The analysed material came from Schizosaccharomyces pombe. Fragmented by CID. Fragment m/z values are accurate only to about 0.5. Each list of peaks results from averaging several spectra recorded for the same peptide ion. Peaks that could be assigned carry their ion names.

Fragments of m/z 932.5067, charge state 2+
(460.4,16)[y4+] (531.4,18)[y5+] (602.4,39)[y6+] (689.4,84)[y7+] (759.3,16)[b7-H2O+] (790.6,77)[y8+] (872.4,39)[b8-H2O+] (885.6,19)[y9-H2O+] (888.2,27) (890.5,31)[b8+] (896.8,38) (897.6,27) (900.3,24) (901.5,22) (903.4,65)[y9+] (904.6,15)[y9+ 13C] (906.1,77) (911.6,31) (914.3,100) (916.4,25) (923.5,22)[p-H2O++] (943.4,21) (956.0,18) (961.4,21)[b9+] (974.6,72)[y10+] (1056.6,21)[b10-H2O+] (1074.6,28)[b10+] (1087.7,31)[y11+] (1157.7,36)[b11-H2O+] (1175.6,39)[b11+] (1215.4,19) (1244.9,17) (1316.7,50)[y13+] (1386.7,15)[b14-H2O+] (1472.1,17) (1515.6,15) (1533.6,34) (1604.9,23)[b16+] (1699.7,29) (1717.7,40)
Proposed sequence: EVATFTQLALTSAAEALK (99%)
PTMs: none
Elemental formula: C83H138N20O28
Theoretical neutral mass: 1862.9989 Da
Explained intensity: 57%
Backbone bonds with an ion: 10 of 17
Source protein: Putative 3-oxoacyl-[acyl-carrier-protein] synthase, mitochondrial (SPBC887.13c, O94297)